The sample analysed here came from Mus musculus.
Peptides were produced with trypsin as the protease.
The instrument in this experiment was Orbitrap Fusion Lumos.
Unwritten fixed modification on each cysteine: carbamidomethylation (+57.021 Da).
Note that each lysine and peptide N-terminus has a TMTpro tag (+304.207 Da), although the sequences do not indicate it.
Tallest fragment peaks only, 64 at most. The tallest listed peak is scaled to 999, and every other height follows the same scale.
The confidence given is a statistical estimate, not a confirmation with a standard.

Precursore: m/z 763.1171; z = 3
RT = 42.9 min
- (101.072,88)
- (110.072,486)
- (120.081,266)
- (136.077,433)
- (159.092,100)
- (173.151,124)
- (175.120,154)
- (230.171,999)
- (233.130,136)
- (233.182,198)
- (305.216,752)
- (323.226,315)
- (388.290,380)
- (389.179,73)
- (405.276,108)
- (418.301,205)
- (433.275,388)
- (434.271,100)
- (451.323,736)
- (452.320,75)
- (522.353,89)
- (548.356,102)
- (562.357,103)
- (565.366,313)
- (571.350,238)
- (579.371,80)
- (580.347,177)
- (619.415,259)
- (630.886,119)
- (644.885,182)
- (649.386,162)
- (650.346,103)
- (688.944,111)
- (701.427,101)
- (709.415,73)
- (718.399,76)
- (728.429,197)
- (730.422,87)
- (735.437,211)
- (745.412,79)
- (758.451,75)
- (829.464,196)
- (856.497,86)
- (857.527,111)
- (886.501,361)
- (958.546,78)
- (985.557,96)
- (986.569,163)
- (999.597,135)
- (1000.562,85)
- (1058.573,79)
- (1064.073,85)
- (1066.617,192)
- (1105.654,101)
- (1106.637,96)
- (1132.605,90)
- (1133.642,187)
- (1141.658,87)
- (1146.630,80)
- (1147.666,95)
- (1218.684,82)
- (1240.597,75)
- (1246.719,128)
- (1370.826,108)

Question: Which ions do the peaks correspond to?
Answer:
* 451.323 = y1 +K
* 565.366 = y2 +N
* 728.429 = y3 +Y
* 886.501 = y5 +GT
* 433.275 = b1 +Q
* 580.347 = b2 +F
* 571.350 = b4²⁺ +KE
* 644.885 = b5²⁺ +F
* 701.427 = b6²⁺ +L
* 405.276 = a1
* 856.497 = int FKEF
* 101.072 = imm. Q
* 120.081 = imm. F
* 136.077 = imm. Y
* 305.216 = tag ion

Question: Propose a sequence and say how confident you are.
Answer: {"QFKEFLGTYNK": "99%"}

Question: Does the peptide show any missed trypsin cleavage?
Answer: The peptide has 1, after K3.

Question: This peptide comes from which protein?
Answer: Mitochondrial import inner membrane translocase subunit Tim9 (Timm9, Q9WV98), residues 13 to 23.

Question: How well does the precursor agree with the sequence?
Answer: Since the calculated m/z is 763.1137, the error works out to +4.4 ppm.

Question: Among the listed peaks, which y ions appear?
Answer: y1, y2, y3 and y5.